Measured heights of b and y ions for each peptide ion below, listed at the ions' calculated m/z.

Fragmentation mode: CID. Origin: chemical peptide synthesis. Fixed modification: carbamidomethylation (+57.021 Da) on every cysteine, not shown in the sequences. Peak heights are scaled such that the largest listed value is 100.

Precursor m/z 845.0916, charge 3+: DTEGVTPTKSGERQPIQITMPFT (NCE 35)
267.134 1 = y2
346.124 5 = b3
364.187 12 = y3
403.146 1 = b4
465.232 1 = b9++
495.227 2 = y4
502.214 1 = b5
537.259 1 = b11++
596.275 1 = y5
601.780 1 = b12++
603.262 1 = b6
666.361 1 = y11++
700.315 1 = b7
709.359 1 = y6
730.882 1 = y12++
743.860 1 = b14++
759.393 1 = y13++
802.909 1 = y14++
837.417 1 = y7
848.929 1 = b16++
866.956 1 = y15++
912.958 5 = b17++
917.480 1 = y16++
929.457 1 = b9
950.502 1 = y8
966.006 1 = y17++
969.500 10 = b18++
1016.490 2 = b10
1016.530 2 = y18++
1020.024 8 = b19++
1047.554 1 = y9
1066.064 1 = y19++
1073.511 1 = b11
1085.544 100 = b20++
1094.575 1 = y20++
1134.070 1 = b21++
1175.613 1 = y10
1202.554 1 = b12
1207.605 2 = b22++
1209.620 1 = y22++
1331.714 1 = y11
1460.757 1 = y12
1486.713 1 = b14
1517.778 1 = y13
1824.909 1 = b17

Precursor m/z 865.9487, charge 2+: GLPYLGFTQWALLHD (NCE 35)
268.166 1 = b3
271.104 2 = y2
384.188 2 = y3
431.229 3 = b4
492.251 1 = y8++
497.272 9 = y4
544.313 11 = b5
568.309 5 = y5
594.296 1 = y10++
601.334 3 = b6
732.370 1 = y12++
748.403 6 = b7
754.388 7 = y6
780.896 100 = y13++
799.430 19 = b14++
837.438 7 = y14++
849.451 8 = b8
882.447 3 = y7
977.509 3 = b9
983.495 8 = y8
1130.563 7 = y9
1163.588 4 = b10
1187.584 24 = y10
1234.625 9 = b11
1300.668 4 = y11
1347.710 3 = b12
1460.794 3 = b13
1463.732 1 = y12
1560.785 1 = y13
1597.853 1 = b14

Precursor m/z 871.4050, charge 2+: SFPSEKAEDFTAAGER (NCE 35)
304.162 1 = y2
332.160 1 = b3
361.183 2 = y3
419.193 1 = b4
432.220 2 = y4
496.222 1 = b9++
498.225 1 = y9++
503.257 3 = y5
548.235 1 = b5
597.791 2 = y11++
604.305 4 = y6
620.280 1 = b11++
662.312 2 = y12++
676.330 1 = b6
691.317 1 = b13++
705.828 2 = y13++
719.828 1 = b14++
747.367 3 = b7
751.373 21 = y7
754.355 100 = y14++
784.349 1 = b15++
827.889 2 = y15++
866.400 2 = y8
876.410 1 = b8
991.437 10 = b9
995.443 13 = y9
1066.480 25 = y10
1138.505 1 = b10
1194.575 10 = y11
1239.553 1 = b11
1310.590 1 = b12
1323.618 2 = y12
1381.627 1 = b13
1410.650 2 = y13
1438.649 1 = b14
1507.702 3 = y14
1567.691 1 = b15

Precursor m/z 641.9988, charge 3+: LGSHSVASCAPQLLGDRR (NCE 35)
252.138 5 = y4++
258.145 5 = b3
291.156 1 = b6++
331.220 11 = y2
365.222 3 = y6++
370.190 1 = b8++
395.204 8 = b4
429.251 5 = y7++
446.247 9 = y3
450.206 3 = b9++
482.236 6 = b5
503.268 7 = y4
513.296 11 = y9++
534.251 17 = b11++
581.304 15 = b6
593.311 18 = y10++
598.280 26 = b12++
616.353 4 = y5
636.828 6 = y11++
652.341 3 = b7
654.822 4 = b13++
672.346 53 = y12++
711.364 5 = b14++
721.880 45 = y13++
729.437 11 = y6
739.373 5 = b8
765.396 100 = y14++
797.388 15 = b16++
833.926 9 = y15++
857.495 13 = y7
875.439 18 = b17++
877.442 7 = y16++
899.404 2 = b9
954.548 2 = y8
970.441 6 = b10
1025.585 3 = y9
1067.494 1 = b11
1185.616 1 = y10
1478.742 1 = b15
1593.769 8 = b16